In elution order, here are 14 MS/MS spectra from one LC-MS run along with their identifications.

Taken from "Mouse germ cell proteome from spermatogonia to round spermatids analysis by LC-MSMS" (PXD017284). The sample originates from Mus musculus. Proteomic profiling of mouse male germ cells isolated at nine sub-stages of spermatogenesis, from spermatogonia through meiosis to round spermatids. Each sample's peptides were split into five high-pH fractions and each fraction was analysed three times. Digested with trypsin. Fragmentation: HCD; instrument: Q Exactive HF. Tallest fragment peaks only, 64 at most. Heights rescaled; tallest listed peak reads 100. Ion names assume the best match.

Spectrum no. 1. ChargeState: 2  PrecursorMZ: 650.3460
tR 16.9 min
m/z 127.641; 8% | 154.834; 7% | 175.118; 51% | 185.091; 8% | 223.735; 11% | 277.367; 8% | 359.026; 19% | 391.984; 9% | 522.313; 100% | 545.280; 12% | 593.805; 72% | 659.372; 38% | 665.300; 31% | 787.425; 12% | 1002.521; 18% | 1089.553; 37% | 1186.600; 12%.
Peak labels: 522.313 = y4, 593.805 = y10++, 175.118 = y1, 659.372 = y5, 1089.553 = y9, 665.300 = internal-PSSQQH, 1002.521 = y8, 545.280 = y9++, 787.425 = y6, 1186.600 = y10, 185.091 = internal-PS
Best candidate: IPSSQQHPHLR
Conf.: near certain
Formula: C56H90N20O16
Explained intensity: 86%
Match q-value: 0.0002
Source protein: Neurofibromin (Nf1, Q04690)

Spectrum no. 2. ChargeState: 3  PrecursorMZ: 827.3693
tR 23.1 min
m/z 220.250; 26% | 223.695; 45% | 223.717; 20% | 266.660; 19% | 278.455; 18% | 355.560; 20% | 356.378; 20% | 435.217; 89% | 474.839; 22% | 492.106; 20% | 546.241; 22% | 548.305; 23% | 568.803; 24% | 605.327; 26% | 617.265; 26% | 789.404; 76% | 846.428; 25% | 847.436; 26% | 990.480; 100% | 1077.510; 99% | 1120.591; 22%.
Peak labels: 990.480 = y12, 1077.510 = y13, 435.217 = y5, 789.404 = y9, 847.436 = y10 isotope, 617.265 = b8, 605.327 = y7, 846.428 = y10, 548.305 = y6, 546.241 = b7
Best candidate: AAGAM[+15.9949]AGAAGGSGAGGSGGASGSGPSGLGSGSK
Conf.: very likely
Formula: C95H158N34O42S
Explained intensity: 67%
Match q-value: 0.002

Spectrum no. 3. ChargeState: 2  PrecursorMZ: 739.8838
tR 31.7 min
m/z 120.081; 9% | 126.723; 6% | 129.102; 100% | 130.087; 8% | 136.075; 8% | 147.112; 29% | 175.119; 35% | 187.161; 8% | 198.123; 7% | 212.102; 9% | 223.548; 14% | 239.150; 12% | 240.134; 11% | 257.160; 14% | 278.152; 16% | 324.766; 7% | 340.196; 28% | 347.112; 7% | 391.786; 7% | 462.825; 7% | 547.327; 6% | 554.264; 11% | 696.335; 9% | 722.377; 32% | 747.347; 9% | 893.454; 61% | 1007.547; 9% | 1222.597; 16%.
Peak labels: 129.102 = y1-H2O, 893.454 = y7, 147.112 = y1, 340.196 = b3-H2O, 278.152 = y2, 1222.597 = y10, 257.160 = b2, 239.150 = b2-H2O, 240.134 = b2-NH3, 554.264 = y4, 747.347 = internal-PNKFEM, 212.102 = internal-PN, 120.081 = immonium F, 130.087 = y1-NH3
Best candidate: KQTDIPNKFEMK
Conf.: very likely
Formula: C65H107N17O20S
Explained intensity: 67%
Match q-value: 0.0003
Source protein: E3 ubiquitin-protein ligase NEDD4 (Nedd4, P46935)

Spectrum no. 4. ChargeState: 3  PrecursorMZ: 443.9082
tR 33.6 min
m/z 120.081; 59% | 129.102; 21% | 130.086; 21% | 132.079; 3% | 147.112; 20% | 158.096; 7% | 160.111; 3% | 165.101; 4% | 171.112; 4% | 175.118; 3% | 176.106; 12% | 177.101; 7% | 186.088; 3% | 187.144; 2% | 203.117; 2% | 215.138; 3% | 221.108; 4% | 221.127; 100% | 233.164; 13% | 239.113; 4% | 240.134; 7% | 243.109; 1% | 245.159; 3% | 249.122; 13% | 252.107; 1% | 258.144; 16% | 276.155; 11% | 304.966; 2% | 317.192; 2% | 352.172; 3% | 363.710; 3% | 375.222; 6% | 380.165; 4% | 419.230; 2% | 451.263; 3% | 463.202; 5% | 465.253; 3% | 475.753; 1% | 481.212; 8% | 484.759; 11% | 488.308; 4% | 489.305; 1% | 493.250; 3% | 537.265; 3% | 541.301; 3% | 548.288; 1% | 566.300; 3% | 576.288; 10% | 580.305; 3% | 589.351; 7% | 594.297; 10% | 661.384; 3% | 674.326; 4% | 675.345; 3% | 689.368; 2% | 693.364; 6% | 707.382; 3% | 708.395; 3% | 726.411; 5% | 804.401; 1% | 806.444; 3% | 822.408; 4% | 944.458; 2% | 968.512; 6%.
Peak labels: 221.127 = a2, 120.081 = immonium F, 129.102 = y1-H2O, 130.086 = y1-NH3, 147.112 = y1, 258.144 = y2-H2O, 249.122 = b2, 276.155 = y2, 484.759 = y9++, 589.351 = y5, 968.512 = y9, 375.222 = y3, 726.411 = y6, 488.308 = y4, 239.113 = internal-HT, 171.112 = internal-IG, 380.165 = internal-GGQH, 363.710 = y6++, 708.395 = y6-H2O, 451.263 = internal-HTIV, 186.088 = internal-GQ, 215.138 = internal-TI, 541.301 = y10++, 187.144 = internal-TI-CO, 419.230 = b4, 475.753 = y9-H2O++, 243.109 = internal-GGQ
Best candidate: TFIGGQHTIVEK
Conf.: near certain
Formula: C60H96N16O18
Explained intensity: 68%
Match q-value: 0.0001
Source protein: X-linked lymphocyte-regulated 5A (Xlr5a, A2BI45)

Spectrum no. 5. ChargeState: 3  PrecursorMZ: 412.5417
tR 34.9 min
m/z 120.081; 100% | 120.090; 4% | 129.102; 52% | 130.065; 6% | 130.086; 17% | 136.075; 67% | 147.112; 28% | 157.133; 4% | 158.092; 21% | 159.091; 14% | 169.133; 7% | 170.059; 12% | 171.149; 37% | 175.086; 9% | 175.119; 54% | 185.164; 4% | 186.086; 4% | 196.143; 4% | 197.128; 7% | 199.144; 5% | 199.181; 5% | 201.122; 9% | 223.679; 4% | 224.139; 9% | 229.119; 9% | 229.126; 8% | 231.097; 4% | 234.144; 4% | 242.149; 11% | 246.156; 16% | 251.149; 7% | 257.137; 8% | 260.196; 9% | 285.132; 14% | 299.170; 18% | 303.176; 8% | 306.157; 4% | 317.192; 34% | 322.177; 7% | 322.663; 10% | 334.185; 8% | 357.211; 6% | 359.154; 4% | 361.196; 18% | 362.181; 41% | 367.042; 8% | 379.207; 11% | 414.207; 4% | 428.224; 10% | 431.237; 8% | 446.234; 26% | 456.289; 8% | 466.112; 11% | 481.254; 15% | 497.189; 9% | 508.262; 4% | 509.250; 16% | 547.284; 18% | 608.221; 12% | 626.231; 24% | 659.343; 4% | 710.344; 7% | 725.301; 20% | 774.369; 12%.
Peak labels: 120.081 = immonium F, 136.075 = immonium Y, 175.119 = y1, 362.181 = b3-NH3, 317.192 = y3, 446.234 = y4, 158.092 = y1-NH3, 547.284 = y5, 361.196 = b3-H2O, 246.156 = y2, 509.250 = b4-NH3, 285.132 = internal-HF, 242.149 = b2, 379.207 = b3, 428.224 = y4-H2O, 224.139 = b2-H2O, 229.126 = y2-NH3, 257.137 = internal-HF-CO, 251.149 = internal-LH, 710.344 = y6, 508.262 = b4-H2O, 231.097 = internal-TE
Best candidate: QLHFYTEAAR
Conf.: near certain
Formula: C56H82N16O16
Explained intensity: 53%
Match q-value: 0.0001
Source protein: Coiled-coil and C2 domain-containing protein 1A (Cc2d1a, Q8K1A6)

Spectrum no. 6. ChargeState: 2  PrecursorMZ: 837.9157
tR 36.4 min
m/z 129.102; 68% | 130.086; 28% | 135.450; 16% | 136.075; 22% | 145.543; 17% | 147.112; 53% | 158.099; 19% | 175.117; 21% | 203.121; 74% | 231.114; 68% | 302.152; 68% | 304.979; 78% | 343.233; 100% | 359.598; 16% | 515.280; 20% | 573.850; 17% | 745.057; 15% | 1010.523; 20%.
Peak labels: 343.233 = y3, 203.121 = a2, 302.152 = b3, 129.102 = y1-H2O, 231.114 = b2, 147.112 = y1, 130.086 = y1-NH3, 136.075 = immonium Y, 1010.523 = y8
Best candidate: MVAAYEHSEWKPVK
Conf.: very likely
Formula: C77H115N19O21S
Explained intensity: 70%
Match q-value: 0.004
Source protein: RING finger protein 17 (Rnf17, Q99MV7)

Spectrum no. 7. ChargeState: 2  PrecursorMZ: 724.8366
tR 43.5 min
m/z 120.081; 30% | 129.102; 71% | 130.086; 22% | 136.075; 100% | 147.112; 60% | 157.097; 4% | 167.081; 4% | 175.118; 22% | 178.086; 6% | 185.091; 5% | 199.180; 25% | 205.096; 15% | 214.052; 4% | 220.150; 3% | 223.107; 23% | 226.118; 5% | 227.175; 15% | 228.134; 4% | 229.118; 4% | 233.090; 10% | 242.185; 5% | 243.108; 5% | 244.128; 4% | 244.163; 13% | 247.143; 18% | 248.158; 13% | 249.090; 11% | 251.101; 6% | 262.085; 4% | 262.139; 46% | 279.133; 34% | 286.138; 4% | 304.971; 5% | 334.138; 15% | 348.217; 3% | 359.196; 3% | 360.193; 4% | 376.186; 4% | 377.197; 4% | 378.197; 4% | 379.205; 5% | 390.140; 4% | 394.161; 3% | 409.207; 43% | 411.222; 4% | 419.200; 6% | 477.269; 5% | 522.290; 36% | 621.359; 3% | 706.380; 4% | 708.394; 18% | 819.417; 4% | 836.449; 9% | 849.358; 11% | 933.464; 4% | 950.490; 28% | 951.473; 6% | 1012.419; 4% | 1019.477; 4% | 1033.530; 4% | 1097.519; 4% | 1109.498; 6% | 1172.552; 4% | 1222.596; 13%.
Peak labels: 136.075 = immonium Y, 129.102 = y1-H2O, 147.112 = y1, 262.139 = y2, 409.207 = y3, 522.290 = y4, 120.081 = immonium F, 950.490 = y8, 223.107 = a2, 130.086 = y1-NH3, 708.394 = y6, 334.138 = b3-H2O, 249.090 = internal-TM[+15.9949], 233.090 = b2-H2O, 836.449 = y7, 251.101 = b2, 243.108 = internal-NQ, 244.128 = y2-H2O, 262.085 = internal-M[+15.9949]N, 1097.519 = y9, 1033.530 = y9-CH4SO, 390.140 = internal-M[+15.9949]NQ, 819.417 = y7-NH3, 933.464 = y8-NH3, 376.186 = internal-LFD, 621.359 = y5
Best candidate: YSTM[+15.9949]NQSVLFDK
Conf.: near certain
Formula: C63H97N15O22S
Explained intensity: 65%
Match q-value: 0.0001
Source protein: ATPase family AAA domain-containing protein 2 (Atad2, G3X963)

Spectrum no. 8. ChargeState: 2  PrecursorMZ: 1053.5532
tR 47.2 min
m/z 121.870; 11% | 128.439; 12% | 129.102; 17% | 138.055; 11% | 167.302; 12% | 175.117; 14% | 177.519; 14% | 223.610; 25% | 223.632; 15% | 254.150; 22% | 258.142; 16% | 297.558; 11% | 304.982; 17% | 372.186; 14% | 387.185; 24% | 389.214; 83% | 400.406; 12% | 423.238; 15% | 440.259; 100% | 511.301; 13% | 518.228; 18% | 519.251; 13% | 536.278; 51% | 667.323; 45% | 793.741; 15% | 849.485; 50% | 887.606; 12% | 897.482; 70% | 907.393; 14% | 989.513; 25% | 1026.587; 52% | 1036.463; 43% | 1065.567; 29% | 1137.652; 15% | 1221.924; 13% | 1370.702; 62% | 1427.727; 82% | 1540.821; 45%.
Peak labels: 440.259 = y4, 1427.727 = y14, 897.482 = y18++, 1370.702 = y13, 849.485 = y8, 1540.821 = y15, 1065.567 = y10, 989.513 = y20++, 254.150 = internal-PGV, 423.238 = y4-NH3, 175.117 = y1, 511.301 = y5
Best candidate: GAPSPGVLGPHASEPQLAPPAR
Conf.: very likely
Formula: C93H148N28O28
Explained intensity: 47%
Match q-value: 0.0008
Source protein: Serine/threonine-protein kinase PAK 4 (Pak4, Q8BTW9)

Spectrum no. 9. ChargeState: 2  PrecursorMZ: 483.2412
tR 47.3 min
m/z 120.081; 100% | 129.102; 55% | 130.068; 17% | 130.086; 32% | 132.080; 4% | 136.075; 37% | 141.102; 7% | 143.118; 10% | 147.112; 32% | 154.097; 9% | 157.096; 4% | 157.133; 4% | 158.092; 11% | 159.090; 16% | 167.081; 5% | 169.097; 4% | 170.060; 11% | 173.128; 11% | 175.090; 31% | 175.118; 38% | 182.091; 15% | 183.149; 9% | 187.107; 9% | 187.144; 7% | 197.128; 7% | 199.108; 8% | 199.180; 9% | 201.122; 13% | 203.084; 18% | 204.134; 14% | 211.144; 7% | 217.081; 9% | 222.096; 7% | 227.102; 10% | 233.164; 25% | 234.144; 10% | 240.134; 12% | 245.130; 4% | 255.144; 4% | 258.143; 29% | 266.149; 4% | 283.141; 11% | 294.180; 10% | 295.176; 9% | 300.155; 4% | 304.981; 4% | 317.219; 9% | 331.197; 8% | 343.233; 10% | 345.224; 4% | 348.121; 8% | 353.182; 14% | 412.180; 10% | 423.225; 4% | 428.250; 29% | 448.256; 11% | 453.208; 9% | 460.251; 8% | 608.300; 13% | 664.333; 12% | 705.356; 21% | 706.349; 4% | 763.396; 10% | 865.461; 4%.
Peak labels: 129.102 = y1-H2O, 130.086 = y1-NH3, 147.112 = y1, 175.090 = a2, 203.084 = b2, 204.134 = y2, 664.333 = y6, 448.256 = y4, 763.396 = y7, 187.107 = y2-NH3, 317.219 = y3
Best candidate: MAVSEMLGK
Conf.: near certain
Formula: C40H72N10O13S2
Explained intensity: 26%
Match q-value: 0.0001
Source protein: Centrosomal protein of 295 kDa (Cep295, Q8BQ48)

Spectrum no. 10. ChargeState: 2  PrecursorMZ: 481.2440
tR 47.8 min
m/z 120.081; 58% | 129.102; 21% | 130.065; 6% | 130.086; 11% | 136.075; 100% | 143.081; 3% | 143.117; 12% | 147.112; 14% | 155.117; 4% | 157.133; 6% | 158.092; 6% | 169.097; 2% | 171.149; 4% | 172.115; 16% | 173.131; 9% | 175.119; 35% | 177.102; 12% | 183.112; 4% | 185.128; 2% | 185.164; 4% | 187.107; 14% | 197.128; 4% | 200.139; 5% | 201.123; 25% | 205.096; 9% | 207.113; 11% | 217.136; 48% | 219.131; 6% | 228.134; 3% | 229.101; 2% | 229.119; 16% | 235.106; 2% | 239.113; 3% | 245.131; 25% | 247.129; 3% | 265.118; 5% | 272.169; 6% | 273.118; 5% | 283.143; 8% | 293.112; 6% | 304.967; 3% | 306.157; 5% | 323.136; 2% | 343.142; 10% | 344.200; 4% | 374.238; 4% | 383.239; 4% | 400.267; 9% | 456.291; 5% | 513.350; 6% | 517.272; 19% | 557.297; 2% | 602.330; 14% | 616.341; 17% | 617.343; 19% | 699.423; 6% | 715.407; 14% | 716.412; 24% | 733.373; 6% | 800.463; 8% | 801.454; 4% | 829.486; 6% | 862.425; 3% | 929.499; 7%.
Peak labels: 201.123 = a2, 129.102 = y1-H2O, 229.119 = b2, 602.330 = y5, 147.112 = y1, 130.086 = y1-NH3, 733.373 = y6, 374.238 = y3, 862.425 = y7
Best candidate: VEMPMNLK
Conf.: very likely
Formula: C41H72N10O12S2
Explained intensity: 16%
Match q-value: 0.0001
Source protein: Beta/gamma crystallin domain-containing protein 3 (Crybg3, Q80W49)

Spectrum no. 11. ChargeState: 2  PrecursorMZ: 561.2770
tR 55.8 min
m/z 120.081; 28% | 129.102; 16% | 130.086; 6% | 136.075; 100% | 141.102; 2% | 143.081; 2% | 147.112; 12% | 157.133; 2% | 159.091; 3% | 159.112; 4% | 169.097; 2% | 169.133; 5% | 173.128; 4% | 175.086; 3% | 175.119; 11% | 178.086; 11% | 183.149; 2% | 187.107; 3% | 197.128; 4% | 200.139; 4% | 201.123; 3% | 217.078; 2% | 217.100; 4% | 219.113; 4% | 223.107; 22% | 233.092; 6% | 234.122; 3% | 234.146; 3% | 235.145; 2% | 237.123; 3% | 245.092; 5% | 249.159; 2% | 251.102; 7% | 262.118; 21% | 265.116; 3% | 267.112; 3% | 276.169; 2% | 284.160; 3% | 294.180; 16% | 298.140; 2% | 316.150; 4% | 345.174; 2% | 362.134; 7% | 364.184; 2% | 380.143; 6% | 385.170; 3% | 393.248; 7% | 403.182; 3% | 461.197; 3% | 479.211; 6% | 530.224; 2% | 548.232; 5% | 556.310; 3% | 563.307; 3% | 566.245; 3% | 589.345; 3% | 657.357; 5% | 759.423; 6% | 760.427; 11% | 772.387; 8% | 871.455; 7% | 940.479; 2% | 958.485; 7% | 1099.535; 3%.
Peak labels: 136.075 = immonium Y, 120.081 = immonium F, 223.107 = a2, 129.102 = y1-H2O, 294.180 = y2, 147.112 = y1, 772.387 = y6, 958.485 = y8, 251.102 = b2, 362.134 = internal-DTY-H2O, 871.455 = y7, 393.248 = y3, 130.086 = y1-NH3, 380.143 = internal-DTY, 479.211 = internal-VDTY, 233.092 = b2-H2O, 657.357 = y5, 548.232 = b5-H2O, 159.112 = internal-SV-CO, 316.150 = internal-VDT, 265.116 = internal-TY, 556.310 = y4, 187.107 = internal-SV, 566.245 = b5, 237.123 = internal-TY-CO, 403.182 = internal-SVDT, 364.184 = internal-TYV, 298.140 = internal-VDT-H2O, 276.169 = y2-H2O, 169.097 = internal-SV-H2O, 940.479 = y8-H2O
Best candidate: YSVDTYVFK
Conf.: near certain
Formula: C54H76N10O16
Explained intensity: 68%
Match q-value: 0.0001
Source protein: Ubiquitin-conjugating enzyme E2 variant 3 (Uevld, Q3U1V6)

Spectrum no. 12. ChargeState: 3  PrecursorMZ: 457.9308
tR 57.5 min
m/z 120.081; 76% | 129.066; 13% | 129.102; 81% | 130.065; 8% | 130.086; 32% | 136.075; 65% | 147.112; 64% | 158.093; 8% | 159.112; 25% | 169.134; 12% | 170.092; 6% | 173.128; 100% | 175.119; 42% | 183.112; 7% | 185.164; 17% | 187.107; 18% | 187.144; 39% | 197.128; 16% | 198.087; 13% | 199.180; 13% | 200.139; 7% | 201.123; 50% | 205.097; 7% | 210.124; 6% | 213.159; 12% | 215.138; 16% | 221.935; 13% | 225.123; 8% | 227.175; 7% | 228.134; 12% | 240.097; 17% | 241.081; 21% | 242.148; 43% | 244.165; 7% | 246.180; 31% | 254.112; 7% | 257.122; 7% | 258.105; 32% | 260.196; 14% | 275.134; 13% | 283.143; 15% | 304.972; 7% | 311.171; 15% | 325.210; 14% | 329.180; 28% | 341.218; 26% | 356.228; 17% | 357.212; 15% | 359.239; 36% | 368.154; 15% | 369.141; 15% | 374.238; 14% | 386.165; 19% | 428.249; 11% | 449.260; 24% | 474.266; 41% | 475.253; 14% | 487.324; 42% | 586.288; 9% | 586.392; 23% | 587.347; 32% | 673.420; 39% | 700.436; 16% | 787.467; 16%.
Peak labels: 173.128 = a2, 129.102 = y1-H2O, 147.112 = y1, 201.123 = b2, 487.324 = y4, 673.420 = y6, 130.086 = y1-NH3, 246.180 = y2, 329.180 = b3, 341.218 = internal-VLQ, 586.392 = y5, 386.165 = internal-QEQ, 356.228 = y3-H2O, 311.171 = b3-H2O, 357.212 = y3-NH3, 368.154 = internal-QEQ-H2O, 374.238 = y3, 428.249 = internal-QLSV, 586.288 = b5, 244.165 = y4++, 183.112 = b2-H2O
Best candidate: TVQEQLSVLQVK
Conf.: near certain
Formula: C60H106N16O20
Explained intensity: 43%
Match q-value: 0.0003
Source protein: Kinesin-like protein KIF15 (Kif15, Q6P9L6)

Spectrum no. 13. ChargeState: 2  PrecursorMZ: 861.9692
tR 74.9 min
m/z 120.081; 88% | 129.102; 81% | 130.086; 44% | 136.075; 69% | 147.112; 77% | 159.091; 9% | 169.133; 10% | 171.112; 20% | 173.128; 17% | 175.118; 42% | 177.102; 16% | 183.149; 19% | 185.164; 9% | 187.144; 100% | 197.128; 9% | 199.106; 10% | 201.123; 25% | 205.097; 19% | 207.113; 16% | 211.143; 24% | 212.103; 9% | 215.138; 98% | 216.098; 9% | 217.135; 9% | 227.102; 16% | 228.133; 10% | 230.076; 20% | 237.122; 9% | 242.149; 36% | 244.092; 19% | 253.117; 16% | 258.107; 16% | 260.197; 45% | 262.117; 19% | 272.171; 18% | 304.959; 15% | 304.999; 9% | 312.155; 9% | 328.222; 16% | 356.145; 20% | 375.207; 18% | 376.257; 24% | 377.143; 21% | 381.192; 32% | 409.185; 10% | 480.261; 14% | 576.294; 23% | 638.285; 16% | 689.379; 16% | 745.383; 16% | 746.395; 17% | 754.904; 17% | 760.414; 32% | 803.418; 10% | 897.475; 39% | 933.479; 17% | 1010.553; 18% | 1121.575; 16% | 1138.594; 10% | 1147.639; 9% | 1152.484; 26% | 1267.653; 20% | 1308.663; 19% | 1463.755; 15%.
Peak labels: 187.144 = a2, 215.138 = b2, 129.102 = y1-H2O, 147.112 = y1, 260.197 = y2, 130.086 = y1-NH3, 897.475 = y8, 760.414 = y7, 576.294 = y5, 1267.653 = y11, 1010.553 = y9, 754.904 = y13++, 746.395 = y13-NH3++, 328.222 = b3, 1121.575 = y10-NH3, 689.379 = y6, 1463.755 = b13, 1147.639 = b10, 197.128 = b2-H2O
Best candidate: TLLQEQLHALSNDIK
Conf.: near certain
Formula: C75H127N21O25
Explained intensity: 44%
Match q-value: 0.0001
Source protein: WD repeat-containing protein 11 (Wdr11, Q8K1X1)

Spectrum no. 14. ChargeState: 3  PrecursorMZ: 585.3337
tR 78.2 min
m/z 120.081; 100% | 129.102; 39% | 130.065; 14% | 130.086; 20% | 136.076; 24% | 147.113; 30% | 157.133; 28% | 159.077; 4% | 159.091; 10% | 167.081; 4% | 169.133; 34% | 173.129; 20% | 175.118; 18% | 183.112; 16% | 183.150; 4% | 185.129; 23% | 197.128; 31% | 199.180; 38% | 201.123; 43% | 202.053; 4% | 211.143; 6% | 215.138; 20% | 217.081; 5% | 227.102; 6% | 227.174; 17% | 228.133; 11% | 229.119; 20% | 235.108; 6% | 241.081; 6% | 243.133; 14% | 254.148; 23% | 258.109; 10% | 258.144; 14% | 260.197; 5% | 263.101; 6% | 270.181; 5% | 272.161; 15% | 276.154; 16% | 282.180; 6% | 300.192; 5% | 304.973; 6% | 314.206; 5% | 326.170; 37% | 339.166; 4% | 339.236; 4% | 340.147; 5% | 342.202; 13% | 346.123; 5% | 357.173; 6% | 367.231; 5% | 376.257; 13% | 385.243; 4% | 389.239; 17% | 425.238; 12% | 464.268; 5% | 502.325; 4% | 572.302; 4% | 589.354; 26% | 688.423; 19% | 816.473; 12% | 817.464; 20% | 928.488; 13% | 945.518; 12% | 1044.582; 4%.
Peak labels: 129.102 = y1-H2O, 326.170 = internal-PVE, 147.113 = y1, 157.133 = a2, 589.354 = y5, 254.148 = b3-H2O, 185.129 = b2, 817.464 = y7, 130.086 = y1-NH3, 688.423 = y6, 389.239 = y3, 276.154 = y2, 272.161 = b3, 258.144 = y2-H2O, 928.488 = y8-NH3, 945.518 = y8, 425.238 = internal-PVEV, 282.180 = internal-VSL-H2O, 357.173 = internal-EVQ, 367.231 = b4-H2O, 314.206 = internal-SLL, 300.192 = internal-VSL, 339.166 = internal-EVQ-H2O, 1044.582 = y9, 502.325 = y4, 385.243 = b4
Best candidate: IASLPVEVQEVSLLEK
Conf.: near certain
Formula: C79H136N18O26
Explained intensity: 42%
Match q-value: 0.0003
Source protein: Regulation of nuclear pre-mRNA domain-containing protein 1A (Rprd1a, Q8VDS4)